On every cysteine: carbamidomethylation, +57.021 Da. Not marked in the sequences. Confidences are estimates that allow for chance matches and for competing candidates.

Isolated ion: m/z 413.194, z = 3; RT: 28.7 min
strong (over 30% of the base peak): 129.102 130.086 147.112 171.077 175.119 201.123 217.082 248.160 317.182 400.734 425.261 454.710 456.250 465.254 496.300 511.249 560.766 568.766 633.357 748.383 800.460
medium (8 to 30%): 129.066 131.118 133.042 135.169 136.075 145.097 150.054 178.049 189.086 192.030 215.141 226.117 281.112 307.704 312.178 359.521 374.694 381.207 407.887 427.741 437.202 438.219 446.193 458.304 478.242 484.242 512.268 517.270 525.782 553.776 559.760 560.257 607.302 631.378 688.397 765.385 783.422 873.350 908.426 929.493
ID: TDLCDHALHR
ID confidence: very strong, 99%
Modified residues: only the fixed ones | Chemical formula: C50H80N18O17S | Theoretical neutral mass: 1236.5670 Da | Cleavages seen: 9 of 9 | From protein: Canopy FGF signaling regulator 2 (Cnpy2, G3HRP2) | Taxon: Cricetulus griseus | Neutral mass: 1236.560 Da | Residues whose order the peaks leave open: none
Fragment matches:
- 175.119: y1
- 312.178: y2
- 425.261: y3
- 496.300: y4
- 633.357: y5
- 317.182: y5 2+
- 748.383: y6
- 374.694: y6 2+
- 454.710: y7 2+
- 511.249: y8 2+
- 568.766: y9 2+
- 217.082: b2
- 446.193: y7-NH3 2+
- 559.760: y9-H2O 2+
- 560.257: y9-NH3 2+
- 189.086: a2
- 133.042: immonium C(cam)

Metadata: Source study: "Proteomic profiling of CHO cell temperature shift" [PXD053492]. Species: Cricetulus griseus. Sample conditions: strain: CHO-K1 (monoclonal antibody producing); material: cells; medium: SFM-II; treatment: temperature shift to 31 °C. The sample was digested using trypsin. Measured on Orbitrap Eclipse (HCD).